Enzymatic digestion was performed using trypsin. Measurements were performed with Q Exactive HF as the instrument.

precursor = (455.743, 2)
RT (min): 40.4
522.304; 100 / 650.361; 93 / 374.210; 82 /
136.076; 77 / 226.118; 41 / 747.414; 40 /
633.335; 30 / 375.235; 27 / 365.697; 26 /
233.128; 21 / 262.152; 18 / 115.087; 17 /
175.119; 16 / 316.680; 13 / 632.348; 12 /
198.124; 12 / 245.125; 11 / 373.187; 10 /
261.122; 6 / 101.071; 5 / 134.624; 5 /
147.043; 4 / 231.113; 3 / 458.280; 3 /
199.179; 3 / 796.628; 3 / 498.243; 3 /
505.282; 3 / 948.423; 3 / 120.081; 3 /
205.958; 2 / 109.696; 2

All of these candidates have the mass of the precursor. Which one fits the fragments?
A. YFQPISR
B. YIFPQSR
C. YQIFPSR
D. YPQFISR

Selected: D, YPQFISR.

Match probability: 99%
Marked peaks: [(101.071, "imm Q"), (120.081, "imm F"), (136.076, "imm Y"), (175.119, "y1"), (198.124, "internal PQ-CO"), (226.118, "internal PQ"), (233.128, "a2"), (245.125, "y2-NH3"), (261.122, "b2"), (262.152, "y2"), (316.680, "y5-H2O²⁺"), (365.697, "y6-NH3²⁺"), (373.187, "internal PQF"), (374.210, "y6²⁺"), (375.235, "y3"), (505.282, "y4-NH3"), (522.304, "y4"), (632.348, "y5-H2O"), (633.335, "y5-NH3"), (650.361, "y5"), (747.414, "y6")]